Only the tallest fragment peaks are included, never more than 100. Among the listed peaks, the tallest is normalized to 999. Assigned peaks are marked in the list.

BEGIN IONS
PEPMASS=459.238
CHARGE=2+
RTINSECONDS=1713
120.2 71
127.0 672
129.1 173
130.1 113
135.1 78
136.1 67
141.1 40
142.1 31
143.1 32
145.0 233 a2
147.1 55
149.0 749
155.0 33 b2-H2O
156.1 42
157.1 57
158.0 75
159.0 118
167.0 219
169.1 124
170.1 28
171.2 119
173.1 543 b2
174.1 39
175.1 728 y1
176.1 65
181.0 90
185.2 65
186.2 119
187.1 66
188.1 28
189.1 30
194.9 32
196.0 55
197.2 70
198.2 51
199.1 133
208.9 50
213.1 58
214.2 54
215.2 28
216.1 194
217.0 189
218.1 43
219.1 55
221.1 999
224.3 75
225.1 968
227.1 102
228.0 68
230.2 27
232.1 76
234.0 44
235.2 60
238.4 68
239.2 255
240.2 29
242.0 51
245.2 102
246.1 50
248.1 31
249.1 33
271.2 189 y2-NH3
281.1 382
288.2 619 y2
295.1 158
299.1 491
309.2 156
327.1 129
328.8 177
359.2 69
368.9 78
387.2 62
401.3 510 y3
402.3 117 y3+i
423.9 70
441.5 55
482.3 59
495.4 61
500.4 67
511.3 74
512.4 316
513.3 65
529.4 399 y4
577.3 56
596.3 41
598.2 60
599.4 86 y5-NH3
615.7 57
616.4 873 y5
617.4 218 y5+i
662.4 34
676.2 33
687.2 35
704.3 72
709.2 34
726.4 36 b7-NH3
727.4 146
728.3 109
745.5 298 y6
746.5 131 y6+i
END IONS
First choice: GDESQILR - 0.99
Chemical formula: C37H64N12O15; Calculated monoisotopic mass: 916.4614 Da; Intensity explained: 32%; Cleavages seen: 6 of 7; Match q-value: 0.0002; Protein: Multifunctional 2-oxoglutarate metabolism enzyme (kgd, A0R2B1); Residues: 99-106; Taxon: Mycolicibacterium smegmatis; Measured neutral mass: 916.461 Da

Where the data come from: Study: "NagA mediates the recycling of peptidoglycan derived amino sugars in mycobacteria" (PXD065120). organism=Mycolicibacterium smegmatis. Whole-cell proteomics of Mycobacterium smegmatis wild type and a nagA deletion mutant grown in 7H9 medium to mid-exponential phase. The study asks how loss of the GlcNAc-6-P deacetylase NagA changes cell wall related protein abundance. Experimental condition: material: whole cells; medium: Middlebrook 7H9; time: mid-exponential phase (OD600 0.8); genotype: wild type. The protein sample was treated with trypsin for digestion. Instrument = Orbitrap Fusion. The fragment scans are low resolution (about ±0.5 m/z).